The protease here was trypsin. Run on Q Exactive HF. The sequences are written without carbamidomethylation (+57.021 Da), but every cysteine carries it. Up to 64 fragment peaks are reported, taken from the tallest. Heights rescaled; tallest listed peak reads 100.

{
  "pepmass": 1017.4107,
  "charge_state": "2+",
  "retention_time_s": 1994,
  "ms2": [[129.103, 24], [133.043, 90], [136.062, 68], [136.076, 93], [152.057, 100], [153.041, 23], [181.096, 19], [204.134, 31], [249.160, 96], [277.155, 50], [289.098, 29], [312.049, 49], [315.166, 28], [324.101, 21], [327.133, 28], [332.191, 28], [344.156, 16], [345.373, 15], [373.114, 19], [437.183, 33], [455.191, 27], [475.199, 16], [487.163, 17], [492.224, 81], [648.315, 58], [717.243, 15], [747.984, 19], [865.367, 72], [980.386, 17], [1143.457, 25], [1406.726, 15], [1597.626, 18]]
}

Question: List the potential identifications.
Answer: IYCPDNQYDGCGVCQGK (99%)

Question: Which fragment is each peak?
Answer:
| m/z | ion |
|---|---|
| 249.160 | a(2) |
| 136.076 | Y immonium |
| 133.043 | C(cam) immonium |
| 492.224 | y(4) |
| 865.367 | y(8) |
| 648.315 | y(6) |
| 277.155 | b(2) |
| 437.183 | b(3) |
| 204.134 | y(2) |
| 289.098 | internal CQ |
| 315.166 | y(3)-NH3 |
| 327.133 | internal PDN |
| 332.191 | y(3) |
| 455.191 | internal PDNQ |
| 1143.457 | y(10) |
| 129.103 | y(1)-H2O |
| 324.101 | internal YC |
| 373.114 | internal CPD |
| 1597.626 | y(14) |
| 980.386 | y(9) |
| 487.163 | internal CPDN |
| 475.199 | y(4)-NH3 |

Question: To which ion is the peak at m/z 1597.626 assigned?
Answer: It is y(14) at m/z 1597.626: the last 14 residues (PDNQYDGCGVCQGK), charge 1+.

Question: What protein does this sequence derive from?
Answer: PA14 domain-containing protein (PROFUN_07240, A0A2P6NM61, Planoprotostelium fungivorum), residues 569 to 585; it is shared, with other genes numbering 1.